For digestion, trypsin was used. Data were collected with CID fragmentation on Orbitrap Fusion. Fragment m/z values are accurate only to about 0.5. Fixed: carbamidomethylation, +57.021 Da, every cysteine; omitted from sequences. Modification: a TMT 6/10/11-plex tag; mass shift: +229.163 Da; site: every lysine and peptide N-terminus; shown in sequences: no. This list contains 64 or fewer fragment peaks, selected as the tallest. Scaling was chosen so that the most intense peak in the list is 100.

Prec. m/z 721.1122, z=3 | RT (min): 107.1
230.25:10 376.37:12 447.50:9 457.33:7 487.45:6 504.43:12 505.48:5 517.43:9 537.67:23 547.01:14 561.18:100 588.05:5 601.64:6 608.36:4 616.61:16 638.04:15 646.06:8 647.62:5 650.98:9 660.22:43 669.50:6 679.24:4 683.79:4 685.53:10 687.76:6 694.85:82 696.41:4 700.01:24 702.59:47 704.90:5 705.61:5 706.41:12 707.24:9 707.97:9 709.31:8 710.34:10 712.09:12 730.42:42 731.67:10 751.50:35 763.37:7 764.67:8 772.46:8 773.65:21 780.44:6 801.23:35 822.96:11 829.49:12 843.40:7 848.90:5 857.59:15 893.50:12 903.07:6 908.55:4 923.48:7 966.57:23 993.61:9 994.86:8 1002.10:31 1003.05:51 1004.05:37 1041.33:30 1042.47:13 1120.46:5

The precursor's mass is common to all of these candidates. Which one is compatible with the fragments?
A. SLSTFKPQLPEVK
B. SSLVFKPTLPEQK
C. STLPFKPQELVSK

Answer: B (SSLVFKPTLPEQK).

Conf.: confident
Fragment annotation:
mz,ion
376.37,y1
487.45,y2-NH3
504.43,y2
505.48,y2 13C
517.43,b3
561.18,b6^2+
616.61,b4
650.98,b8-H2O^2+
660.22,b8^2+
700.01,y8^2+
730.42,y4
763.37,b5
764.67,y9-H2O^2+
773.65,y9^2+
822.96,y10^2+
829.49,b11^2+
843.40,y5
893.50,b12^2+
923.48,y12^2+